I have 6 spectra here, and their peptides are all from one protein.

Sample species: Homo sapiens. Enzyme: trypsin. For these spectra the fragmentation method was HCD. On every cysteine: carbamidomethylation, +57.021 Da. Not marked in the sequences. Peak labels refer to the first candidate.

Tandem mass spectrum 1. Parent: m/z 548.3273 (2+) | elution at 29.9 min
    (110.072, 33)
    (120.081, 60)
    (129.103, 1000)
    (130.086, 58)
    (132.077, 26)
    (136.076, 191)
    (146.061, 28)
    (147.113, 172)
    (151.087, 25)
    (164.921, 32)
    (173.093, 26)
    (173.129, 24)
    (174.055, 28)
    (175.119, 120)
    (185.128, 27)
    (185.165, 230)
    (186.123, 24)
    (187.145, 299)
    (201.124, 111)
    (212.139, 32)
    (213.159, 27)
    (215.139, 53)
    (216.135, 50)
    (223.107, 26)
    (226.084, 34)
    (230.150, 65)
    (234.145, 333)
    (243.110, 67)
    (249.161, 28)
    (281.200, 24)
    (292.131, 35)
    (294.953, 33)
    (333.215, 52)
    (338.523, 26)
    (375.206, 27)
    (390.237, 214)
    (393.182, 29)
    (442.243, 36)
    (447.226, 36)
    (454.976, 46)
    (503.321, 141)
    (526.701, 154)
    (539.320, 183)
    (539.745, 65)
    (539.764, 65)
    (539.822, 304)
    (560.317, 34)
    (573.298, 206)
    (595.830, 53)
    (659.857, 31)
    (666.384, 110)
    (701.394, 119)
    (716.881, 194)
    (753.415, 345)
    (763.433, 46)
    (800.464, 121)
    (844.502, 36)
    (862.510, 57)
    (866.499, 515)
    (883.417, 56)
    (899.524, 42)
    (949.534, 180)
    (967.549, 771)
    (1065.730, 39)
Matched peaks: {"147.113": "y1", "234.145": "y2", "333.215": "y3", "390.237": "y4", "503.321": "y5", "666.384": "y6", "753.415": "y7", "866.499": "y8", "967.549": "y9", "230.150": "b2", "763.433": "b7", "862.510": "b8", "949.534": "b9", "129.103": "y1-18", "130.086": "y1-17", "216.135": "y2-18", "212.139": "b2-18", "844.502": "b8-18", "539.320": "parent-18^2", "173.129": "internal LS-28", "187.145": "internal TL-28", "201.124": "internal LS", "215.139": "internal TL", "136.076": "imm(Y)"}
Candidate sequences:
* KTLSYIGVSK | firm, 99%

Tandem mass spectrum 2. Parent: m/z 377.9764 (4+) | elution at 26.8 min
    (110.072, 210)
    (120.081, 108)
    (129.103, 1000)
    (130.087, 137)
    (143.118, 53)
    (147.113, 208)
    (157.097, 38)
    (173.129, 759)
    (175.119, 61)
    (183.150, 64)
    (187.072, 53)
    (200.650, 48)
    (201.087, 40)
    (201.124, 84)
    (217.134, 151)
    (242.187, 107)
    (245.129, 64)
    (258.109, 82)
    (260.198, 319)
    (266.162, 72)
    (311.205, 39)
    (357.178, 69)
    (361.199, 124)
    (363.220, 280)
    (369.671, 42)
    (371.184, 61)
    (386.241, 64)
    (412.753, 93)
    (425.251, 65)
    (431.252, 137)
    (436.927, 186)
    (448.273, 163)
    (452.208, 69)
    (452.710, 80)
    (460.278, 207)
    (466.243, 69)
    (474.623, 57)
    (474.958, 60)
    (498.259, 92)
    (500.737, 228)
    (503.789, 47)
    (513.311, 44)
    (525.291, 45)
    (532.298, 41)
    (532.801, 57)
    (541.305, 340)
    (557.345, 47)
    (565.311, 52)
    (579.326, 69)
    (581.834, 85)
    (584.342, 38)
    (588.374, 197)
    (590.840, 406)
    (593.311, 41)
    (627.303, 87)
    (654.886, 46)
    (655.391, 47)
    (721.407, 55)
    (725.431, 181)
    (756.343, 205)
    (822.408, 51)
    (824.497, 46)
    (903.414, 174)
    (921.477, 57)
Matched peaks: {"147.113": "y1", "260.198": "y2", "460.278": "y4", "588.374": "y5", "725.431": "y6", "363.220": "y6^2", "824.497": "y7", "412.753": "y7^2", "448.273": "y8^2", "541.305": "y10^2", "590.840": "y11^2", "654.886": "y12^2", "436.927": "y12^3", "474.623": "y13^3", "201.124": "b2", "129.103": "y1-18", "130.087": "y1-17", "242.187": "y2-18", "503.789": "y9-18^2", "532.298": "y10-18^2", "581.834": "y11-18^2", "311.205": "b3-18", "173.129": "a2", "157.097": "internal VG", "187.072": "internal GE", "201.087": "internal EA", "258.109": "internal GEA", "266.162": "internal HK", "357.178": "internal VGEA", "466.243": "internal HKAE", "110.072": "imm(H)", "474.958": "y13^3 isotope", "655.391": "y12^2 isotope"}
Candidate sequences:
* SLKVGEAVHKAELK | firm, 99%

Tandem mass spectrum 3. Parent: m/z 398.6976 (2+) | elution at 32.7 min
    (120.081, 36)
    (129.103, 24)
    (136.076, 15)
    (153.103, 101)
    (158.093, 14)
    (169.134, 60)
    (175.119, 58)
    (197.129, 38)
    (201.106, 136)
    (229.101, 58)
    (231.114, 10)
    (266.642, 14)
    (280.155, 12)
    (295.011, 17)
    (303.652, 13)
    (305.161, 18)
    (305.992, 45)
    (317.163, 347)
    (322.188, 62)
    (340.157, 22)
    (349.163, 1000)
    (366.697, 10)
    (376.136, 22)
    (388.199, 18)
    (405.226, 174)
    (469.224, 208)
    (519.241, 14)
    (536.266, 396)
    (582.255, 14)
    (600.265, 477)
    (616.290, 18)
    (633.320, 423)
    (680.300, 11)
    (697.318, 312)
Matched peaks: {"175.119": "y1", "322.188": "y2", "469.224": "y3", "600.265": "y4", "697.318": "y5", "349.163": "y5^2", "197.129": "b2", "158.093": "y1-17", "305.161": "y2-17", "405.226": "y3-64", "536.266": "y4-64", "582.255": "y4-18", "633.320": "y5-64", "317.163": "y5-64^2", "169.134": "a2", "366.697": "parent-64^2", "201.106": "internal PM-28", "229.101": "internal PM", "376.136": "internal PMM[Oxidation]", "120.081": "imm(F)"}
Candidate sequences:
* VPMM[Oxidation]FR | firm, 98%

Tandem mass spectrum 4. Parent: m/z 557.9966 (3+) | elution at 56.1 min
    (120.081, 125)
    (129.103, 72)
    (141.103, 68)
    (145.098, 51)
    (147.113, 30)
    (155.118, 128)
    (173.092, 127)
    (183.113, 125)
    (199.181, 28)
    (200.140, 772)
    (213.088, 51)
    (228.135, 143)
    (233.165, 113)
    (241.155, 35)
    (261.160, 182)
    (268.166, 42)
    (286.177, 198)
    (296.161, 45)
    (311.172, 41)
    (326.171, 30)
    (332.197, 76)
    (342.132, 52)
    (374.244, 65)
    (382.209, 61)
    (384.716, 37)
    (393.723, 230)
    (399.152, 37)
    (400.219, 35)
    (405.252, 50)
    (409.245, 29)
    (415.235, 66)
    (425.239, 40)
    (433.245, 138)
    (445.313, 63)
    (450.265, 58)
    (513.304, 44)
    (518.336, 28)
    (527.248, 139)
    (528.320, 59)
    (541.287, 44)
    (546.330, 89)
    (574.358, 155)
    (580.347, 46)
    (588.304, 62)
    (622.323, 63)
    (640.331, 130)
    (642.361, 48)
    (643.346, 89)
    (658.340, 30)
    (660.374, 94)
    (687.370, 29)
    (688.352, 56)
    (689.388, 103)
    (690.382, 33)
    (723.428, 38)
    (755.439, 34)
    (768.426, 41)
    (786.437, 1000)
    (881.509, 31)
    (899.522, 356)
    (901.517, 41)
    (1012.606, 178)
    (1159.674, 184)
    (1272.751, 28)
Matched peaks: {"147.113": "y1", "445.313": "y4", "574.358": "y5", "689.388": "y6", "786.437": "y7", "393.723": "y7^2", "899.522": "y8", "450.265": "y8^2", "1012.606": "y9", "1159.674": "y10", "580.347": "y10^2", "1272.751": "y11", "228.135": "b2", "400.219": "b4", "513.304": "b5", "660.374": "b6", "129.103": "y1-18", "768.426": "y7-18", "384.716": "y7-18^2", "881.509": "y8-18", "311.172": "b3-18", "382.209": "b4-18", "642.361": "b6-18", "643.346": "b6-17", "200.140": "a2", "145.098": "internal TA-28", "173.092": "internal TA", "213.088": "internal PD", "233.165": "internal IF-28", "261.160": "internal IF", "268.166": "internal ITA-18", "286.177": "internal ITA", "326.171": "internal LPD", "332.197": "internal AIF", "342.132": "internal PDE", "374.244": "internal IFI", "399.152": "internal PDEG", "433.245": "internal TAIF", "527.248": "internal PDEGK", "640.331": "internal PDEGKL", "120.081": "imm(F)"}
Candidate sequences:
* NITAIFILPDEGKLK | firm, 99%

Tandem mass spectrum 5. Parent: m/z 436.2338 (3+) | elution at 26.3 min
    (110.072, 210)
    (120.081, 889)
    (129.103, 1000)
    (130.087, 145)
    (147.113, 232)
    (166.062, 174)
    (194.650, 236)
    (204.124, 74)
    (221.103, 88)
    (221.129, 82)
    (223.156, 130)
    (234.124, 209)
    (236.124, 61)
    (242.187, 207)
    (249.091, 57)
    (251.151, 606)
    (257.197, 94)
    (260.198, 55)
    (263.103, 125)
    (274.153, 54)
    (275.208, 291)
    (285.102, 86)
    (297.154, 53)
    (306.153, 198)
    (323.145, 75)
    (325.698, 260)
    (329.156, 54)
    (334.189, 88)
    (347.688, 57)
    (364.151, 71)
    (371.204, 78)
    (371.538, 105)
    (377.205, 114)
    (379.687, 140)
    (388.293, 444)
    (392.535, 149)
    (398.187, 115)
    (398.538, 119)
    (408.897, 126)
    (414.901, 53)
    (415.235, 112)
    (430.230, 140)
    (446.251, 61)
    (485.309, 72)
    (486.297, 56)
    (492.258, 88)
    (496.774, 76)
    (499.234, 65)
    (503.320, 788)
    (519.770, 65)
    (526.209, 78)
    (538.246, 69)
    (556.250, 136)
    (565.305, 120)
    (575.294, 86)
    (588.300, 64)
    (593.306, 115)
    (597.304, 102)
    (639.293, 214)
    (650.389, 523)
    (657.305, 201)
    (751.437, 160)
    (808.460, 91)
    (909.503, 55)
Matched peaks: {"147.113": "y1", "275.208": "y2", "388.293": "y3", "194.650": "y3^2", "503.320": "y4", "650.389": "y5", "325.698": "y5^2", "751.437": "y6", "808.460": "y7", "909.503": "y8", "597.304": "y10^2", "398.538": "y10^3", "251.151": "b2", "398.187": "b3", "499.234": "b4", "657.305": "b6", "329.156": "b6^2", "129.103": "y1-18", "130.087": "y1-17", "257.197": "y2-18", "485.309": "y4-18", "486.297": "y4-17", "446.251": "y8-18^2", "519.770": "y9-18^2", "565.305": "y10-64^2", "588.300": "y10-18^2", "334.189": "b3-64", "492.258": "b5-64", "538.246": "b5-18", "593.306": "b6-64", "639.293": "b6-18", "223.156": "a2", "414.901": "parent-64^3", "430.230": "parent-18^3", "242.187": "internal LK", "249.091": "internal M[Oxidation]T", "263.103": "internal FD", "285.102": "internal HM[Oxidation]", "364.151": "internal TFD", "110.072": "imm(H)", "120.081": "imm(F)"}
Candidate sequences:
* LHM[Oxidation]TGTFDLKK | firm, 99%

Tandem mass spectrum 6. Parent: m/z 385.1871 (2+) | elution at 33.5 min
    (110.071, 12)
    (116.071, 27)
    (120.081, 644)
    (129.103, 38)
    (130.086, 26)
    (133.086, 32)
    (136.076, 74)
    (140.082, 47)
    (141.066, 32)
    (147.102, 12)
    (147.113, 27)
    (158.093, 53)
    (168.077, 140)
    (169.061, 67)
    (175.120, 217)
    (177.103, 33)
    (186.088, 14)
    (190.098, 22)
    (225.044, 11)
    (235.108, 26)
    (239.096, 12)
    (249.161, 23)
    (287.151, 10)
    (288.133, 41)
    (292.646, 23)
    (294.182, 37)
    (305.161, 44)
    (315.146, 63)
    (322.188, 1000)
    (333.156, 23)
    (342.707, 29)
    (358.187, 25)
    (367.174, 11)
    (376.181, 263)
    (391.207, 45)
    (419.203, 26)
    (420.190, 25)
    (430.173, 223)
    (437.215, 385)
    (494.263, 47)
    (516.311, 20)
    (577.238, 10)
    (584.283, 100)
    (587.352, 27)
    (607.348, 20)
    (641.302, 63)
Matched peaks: {"175.120": "y1", "322.188": "y2", "437.215": "y3", "584.283": "y4", "292.646": "y4^2", "641.302": "y5", "186.088": "b2", "333.156": "b3", "419.203": "y3-18", "420.190": "y3-17", "168.077": "b2-18", "169.061": "b2-17", "315.146": "b3-18", "430.173": "b4-18", "577.238": "b5-18", "158.093": "a2", "305.161": "a3", "376.181": "parent-18^2", "120.081": "imm(F)"}
Candidate sequences:
* QGFN[Deamidated]FR | firm, 99%

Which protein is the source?
Serpin A12 (SERPINA12, Q8IW75).

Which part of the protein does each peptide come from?
QGFNFR (100-105), VPMMFR (238-243), NITAIFILPDEGKLK (267-281), LHMTGTFDLKK (311-321), KTLSYIGVSK (321-330), SLKVGEAVHKAELK (346-359).

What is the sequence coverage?
Residues covered: 61; residues in the protein: 414; coverage: 15%.